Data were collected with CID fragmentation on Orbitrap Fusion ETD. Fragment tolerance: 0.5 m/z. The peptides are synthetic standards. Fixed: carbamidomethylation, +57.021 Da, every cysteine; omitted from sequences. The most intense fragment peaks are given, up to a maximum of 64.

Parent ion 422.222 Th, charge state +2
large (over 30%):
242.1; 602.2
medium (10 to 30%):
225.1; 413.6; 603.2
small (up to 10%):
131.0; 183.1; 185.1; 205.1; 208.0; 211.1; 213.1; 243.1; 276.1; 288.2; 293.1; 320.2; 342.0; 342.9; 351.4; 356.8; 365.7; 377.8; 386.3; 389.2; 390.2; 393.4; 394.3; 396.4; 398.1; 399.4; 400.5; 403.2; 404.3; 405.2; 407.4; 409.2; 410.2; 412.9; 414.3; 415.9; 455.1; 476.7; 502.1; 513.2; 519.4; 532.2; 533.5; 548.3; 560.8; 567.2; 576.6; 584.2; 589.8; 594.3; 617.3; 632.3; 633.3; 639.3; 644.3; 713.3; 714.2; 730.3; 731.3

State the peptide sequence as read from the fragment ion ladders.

Precursor m/z = 422.222, charge = 2+, neutral mass = 842.429 Da.

y ladder, starting at 19.018 for water plus a proton, read from the C-terminus:
y(n) 342.0: +323.0 = a gap (could be C(+57.02) + Y, or H + W, in either order)
y(n) 455.1: +113.1 = L/I
y(n) 602.2: +147.1 = F
y(n) 730.3: +128.1 = K/Q
Step from the last y ion to MH+: 113.1 = L/I

With a proton (1.007) as the starting point, the b ladder from the N-terminus reads:
b2 242.1: +241.1 = a gap (could be K/Q + L/I, in either order)
b3 389.2: +147.1 = F
b4 502.1: +112.9 = L/I
b5 639.3: +137.2 = H
The whole peptide (MH+ - H2O) lies 186.1 above the last b ion, matching a gap (could be W, or A + D, or E + G, or S + V, in either order)

From these steps alone: L(K/Q)FLH<186.1>. Read L as L or I.

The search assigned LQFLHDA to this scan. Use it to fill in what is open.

- DA: calculated 186.064, observed 186.1
Total: 842.429 Da calculated, 842.429 Da from the precursor.

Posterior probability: 99%
Peak identities: [(225.1, "b2-NH3"), (242.1, "b2"), (342.0, "y3"), (365.7, "y6^2"), (389.2, "b3"), (390.2, "b3+i"), (412.9, "precursor-H2O^2"), (455.1, "y4"), (502.1, "b4"), (602.2, "y5"), (603.2, "y5+i"), (639.3, "b5"), (713.3, "y6-NH3"), (730.3, "y6"), (731.3, "y6+i")]